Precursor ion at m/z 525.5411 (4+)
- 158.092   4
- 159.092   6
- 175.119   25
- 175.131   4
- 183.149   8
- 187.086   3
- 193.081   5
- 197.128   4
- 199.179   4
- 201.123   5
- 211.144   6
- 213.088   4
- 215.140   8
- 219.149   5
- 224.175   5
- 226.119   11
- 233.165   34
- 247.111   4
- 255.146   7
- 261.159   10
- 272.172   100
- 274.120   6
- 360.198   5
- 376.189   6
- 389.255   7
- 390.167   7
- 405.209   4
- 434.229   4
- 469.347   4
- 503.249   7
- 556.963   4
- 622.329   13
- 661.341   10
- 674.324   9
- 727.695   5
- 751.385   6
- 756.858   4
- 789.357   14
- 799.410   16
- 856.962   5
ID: LFKLPQEPSRLEGMLNAR
Estimated confidence: 90%
Other candidates: none
Mods: none; Theoretical neutral mass: 2098.1357 Da; Precursor error: -0.2 ppm; Bond coverage: 7 of 17
Matched peaks: 233.165 = a2, 175.119 = y1, 799.410 = y14^2+, 622.329 = y11^2+, 661.341 = y6, 261.159 = b2, 389.255 = b3, 360.198 = y3, 158.092 = y1-17

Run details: Sample: Madurella mycetomatis. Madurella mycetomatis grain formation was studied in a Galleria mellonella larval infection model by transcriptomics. Experimental condition: strain: MM55; material: mycelia; treatment: iron limitation; time: 7 days; medium: iron-deplete yeast nitrogen base with glucose and glutamine, pH 6.5; extract: SDS lysate, FASP tryptic digest. Enzyme used for proteolysis: trypsin. Which instrument and fragmentation? Q Exactive and HCD.